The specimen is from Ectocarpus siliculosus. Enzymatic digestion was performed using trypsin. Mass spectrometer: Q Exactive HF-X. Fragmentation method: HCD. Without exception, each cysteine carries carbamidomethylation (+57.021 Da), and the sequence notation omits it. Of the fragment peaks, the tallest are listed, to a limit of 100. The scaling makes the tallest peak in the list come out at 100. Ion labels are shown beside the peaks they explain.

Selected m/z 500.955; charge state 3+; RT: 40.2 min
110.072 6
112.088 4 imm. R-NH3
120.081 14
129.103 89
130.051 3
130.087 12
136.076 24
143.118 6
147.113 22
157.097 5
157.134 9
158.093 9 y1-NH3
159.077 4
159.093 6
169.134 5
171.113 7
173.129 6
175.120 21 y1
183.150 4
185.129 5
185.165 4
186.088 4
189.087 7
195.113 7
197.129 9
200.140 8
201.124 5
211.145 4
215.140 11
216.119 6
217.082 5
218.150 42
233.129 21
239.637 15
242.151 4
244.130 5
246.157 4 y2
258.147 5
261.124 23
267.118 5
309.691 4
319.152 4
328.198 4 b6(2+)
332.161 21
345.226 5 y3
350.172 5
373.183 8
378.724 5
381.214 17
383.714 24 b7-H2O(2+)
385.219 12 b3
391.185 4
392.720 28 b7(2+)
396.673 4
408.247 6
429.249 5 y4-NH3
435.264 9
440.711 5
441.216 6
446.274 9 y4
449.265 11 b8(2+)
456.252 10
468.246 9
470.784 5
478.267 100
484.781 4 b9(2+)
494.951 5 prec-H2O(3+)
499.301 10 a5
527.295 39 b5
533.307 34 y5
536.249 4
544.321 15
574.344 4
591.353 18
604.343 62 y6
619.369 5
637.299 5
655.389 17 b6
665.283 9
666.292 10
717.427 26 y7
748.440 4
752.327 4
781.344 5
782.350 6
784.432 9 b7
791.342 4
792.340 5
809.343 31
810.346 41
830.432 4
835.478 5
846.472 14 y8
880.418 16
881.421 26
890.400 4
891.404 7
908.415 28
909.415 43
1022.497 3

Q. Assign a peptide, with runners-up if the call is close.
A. RIDAAKEIASTVAR
Confidence: high
Alternative assignments: nothing close
Probably co-isolated: SERYESGVIPYAK (3+, m/z 500.26): y1 147.113, b2 217.082, y2 218.150, b3 373.183, y3 381.214, y4 478.267, b4 536.249, y5 591.353, b6 752.327, b7 809.343, b8 908.415